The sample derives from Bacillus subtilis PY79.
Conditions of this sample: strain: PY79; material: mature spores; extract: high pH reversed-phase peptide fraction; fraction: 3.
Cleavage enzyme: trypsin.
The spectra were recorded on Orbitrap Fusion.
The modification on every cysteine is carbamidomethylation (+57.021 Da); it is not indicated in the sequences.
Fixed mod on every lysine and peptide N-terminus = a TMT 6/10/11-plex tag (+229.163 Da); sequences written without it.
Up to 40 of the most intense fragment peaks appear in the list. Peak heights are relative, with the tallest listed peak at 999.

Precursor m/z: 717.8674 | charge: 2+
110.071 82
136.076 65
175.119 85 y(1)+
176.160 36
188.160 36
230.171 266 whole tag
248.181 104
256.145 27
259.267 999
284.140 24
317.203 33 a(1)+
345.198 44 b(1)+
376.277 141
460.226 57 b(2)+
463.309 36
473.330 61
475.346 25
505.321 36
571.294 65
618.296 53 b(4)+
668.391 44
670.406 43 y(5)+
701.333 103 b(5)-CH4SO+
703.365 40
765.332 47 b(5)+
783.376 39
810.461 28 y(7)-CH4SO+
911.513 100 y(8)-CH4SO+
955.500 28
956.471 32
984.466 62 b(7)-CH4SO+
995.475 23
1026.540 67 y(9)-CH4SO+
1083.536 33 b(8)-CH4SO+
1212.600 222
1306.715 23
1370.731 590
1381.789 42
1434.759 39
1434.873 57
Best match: DDTGM(ox)PWVLR
Assignment confidence: 0.90
Modified residues: oxidation on M5; Formula: C60[13C]4H100N15[15N]O19S; Precursor mass error: +1.9 ppm; Bond coverage: 5 of 9; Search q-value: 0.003; Protein: Uncharacterized protein YcbJ (ycbJ, P42242); Position in protein: 45-54; Neutral mass: 1433.720 Da; Order not shown by the fragments: T3-G4, P6-L9